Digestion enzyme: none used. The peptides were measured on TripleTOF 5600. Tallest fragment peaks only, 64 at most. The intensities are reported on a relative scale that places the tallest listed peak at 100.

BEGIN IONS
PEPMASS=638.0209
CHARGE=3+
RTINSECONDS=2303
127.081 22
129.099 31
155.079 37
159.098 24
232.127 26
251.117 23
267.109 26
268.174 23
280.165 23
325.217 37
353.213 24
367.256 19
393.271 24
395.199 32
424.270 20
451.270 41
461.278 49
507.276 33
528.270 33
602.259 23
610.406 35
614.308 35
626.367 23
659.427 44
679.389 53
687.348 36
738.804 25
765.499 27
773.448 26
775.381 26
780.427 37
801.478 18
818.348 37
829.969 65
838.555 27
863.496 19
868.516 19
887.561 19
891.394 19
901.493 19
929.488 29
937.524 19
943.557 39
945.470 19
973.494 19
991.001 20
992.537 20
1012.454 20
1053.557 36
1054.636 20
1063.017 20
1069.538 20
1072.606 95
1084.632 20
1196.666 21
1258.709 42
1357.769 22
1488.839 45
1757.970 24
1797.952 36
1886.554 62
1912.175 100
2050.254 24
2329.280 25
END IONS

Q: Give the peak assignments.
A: y4 = 461.278 | y6 = 659.427 | y7 = 773.448 | y9 = 943.557 | y10 = 1072.606 | y11 = 1258.709 | y12 = 1357.769 | y12 2+ = 679.389 | y13 = 1488.839 | y14 2+ = 780.427 | y15 2+ = 829.969 | y16 = 1757.970 | b2 = 155.079 | b4 = 353.213 | b5 = 424.270 | y8-H2O = 868.516 | y10-H2O = 1054.636

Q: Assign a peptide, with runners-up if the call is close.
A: GPVVAMVWEGLNVVKTGR
Est. probability: 99%